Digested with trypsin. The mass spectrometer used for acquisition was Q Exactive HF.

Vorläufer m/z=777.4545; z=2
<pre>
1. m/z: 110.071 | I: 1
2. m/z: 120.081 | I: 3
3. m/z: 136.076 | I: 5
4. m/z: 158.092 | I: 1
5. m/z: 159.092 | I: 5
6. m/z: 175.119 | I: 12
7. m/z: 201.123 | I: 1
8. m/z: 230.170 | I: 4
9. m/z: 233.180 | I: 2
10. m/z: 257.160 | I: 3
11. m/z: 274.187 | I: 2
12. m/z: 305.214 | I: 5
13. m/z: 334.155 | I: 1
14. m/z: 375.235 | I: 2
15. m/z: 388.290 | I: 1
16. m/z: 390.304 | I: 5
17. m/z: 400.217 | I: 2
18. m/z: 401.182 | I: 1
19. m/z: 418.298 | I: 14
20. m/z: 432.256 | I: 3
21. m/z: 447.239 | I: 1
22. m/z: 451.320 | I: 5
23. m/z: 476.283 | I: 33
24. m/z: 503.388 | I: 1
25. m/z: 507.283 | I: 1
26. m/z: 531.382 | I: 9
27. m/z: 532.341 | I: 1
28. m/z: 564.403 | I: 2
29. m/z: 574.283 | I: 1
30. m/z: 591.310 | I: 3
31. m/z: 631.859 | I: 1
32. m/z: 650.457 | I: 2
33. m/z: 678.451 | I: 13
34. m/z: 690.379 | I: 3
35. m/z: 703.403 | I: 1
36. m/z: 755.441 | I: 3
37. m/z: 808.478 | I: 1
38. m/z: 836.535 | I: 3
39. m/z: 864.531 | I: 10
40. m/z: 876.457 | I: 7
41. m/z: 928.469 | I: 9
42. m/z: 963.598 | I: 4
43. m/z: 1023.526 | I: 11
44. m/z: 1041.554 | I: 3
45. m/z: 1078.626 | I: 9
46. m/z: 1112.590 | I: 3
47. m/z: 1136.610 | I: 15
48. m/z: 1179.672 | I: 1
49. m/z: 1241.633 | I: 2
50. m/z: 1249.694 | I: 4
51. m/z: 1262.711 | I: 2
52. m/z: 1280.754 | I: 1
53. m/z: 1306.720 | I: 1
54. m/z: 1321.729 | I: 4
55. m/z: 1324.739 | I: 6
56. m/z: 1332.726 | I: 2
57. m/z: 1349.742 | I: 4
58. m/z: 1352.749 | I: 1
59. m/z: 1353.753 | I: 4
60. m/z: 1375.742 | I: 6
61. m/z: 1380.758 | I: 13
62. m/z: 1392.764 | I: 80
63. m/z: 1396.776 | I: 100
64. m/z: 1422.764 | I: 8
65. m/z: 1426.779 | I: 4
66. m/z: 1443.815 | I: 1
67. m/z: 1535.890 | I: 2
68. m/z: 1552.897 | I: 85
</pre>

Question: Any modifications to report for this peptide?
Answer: Yes. On the peptide: a TMTpro tag on the N-terminus.

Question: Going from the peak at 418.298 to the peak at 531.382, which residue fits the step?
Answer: The two peaks differ by 113.084; this matches leucine or isoleucine (L/I), residue mass 113.084.

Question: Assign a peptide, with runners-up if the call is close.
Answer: (tmtpro)-LLFWVDTTVR [0.99]

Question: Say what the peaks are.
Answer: immonium F 120.081 | y1-NH3 158.092 | immonium W 159.092 | y1 175.119 | y2-NH3 257.160 | y2 274.187 | cleaved tag 305.214 | y3 375.235 | a1 390.304 | int WVD 401.182 | b1 418.298 | int LFW 447.239 | y4 476.283 | a2 503.388 | b2 531.382 | y5-NH3 574.283 | y5 591.310 | a3 650.457 | b3 678.451 | y6 690.379 | a4 836.535 | b4 864.531 | y7 876.457 | b5 963.598 | y8 1023.526 | b6 1078.626 | y9 1136.610 | b7 1179.672 | b8-H2O 1262.711

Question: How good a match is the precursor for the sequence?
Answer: Referenced to the computed m/z of 777.4542, the error is +0.4 ppm.

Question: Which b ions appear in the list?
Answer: b1, b2, b3, b4, b5, b6 and b7.